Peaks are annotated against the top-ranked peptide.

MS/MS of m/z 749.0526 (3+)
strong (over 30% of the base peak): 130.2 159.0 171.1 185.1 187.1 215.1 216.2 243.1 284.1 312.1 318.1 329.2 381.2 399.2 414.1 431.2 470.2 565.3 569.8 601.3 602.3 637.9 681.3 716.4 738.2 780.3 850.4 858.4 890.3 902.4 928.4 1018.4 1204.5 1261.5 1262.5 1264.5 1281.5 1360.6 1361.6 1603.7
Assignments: 187.1 y3²⁺ +ILK; 858.4 y7; 1018.4 y8 +C[Carbamidomethyl]; 1204.5 y9 +W; 1261.5 y10 +G; 1360.6 y11 +V; 681.3 y11²⁺; 159.0 W immonium; 1262.5 y10 iso1; 1361.6 y11 iso1
Ranked matches:
  ISNSQIEIVGWC[Carbamidomethyl]FHNSILK (prob. 90%)
Modified residues: carbamidomethylation on C12
Monoisotopic mass: 2244.1361 Da
Precursor mass error: -0.1 ppm
Explained intensity: 33%
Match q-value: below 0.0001
Protein: Glycosyl transferase, group 1 (Tery_1360, Q116A2)
Residues: 688-706
Order not fixed by the main ion series: I1-I8, F13-S16, I17-K19

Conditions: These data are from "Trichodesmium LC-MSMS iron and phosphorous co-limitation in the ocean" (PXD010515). Species sampled: Trichodesmium erythraeum IMS101. Sample conditions: strain: IMS101. Protein digestion was performed with trypsin. Which instrument? Orbitrap Fusion. Fragments were measured at unit resolution, so match them within 0.5 m/z.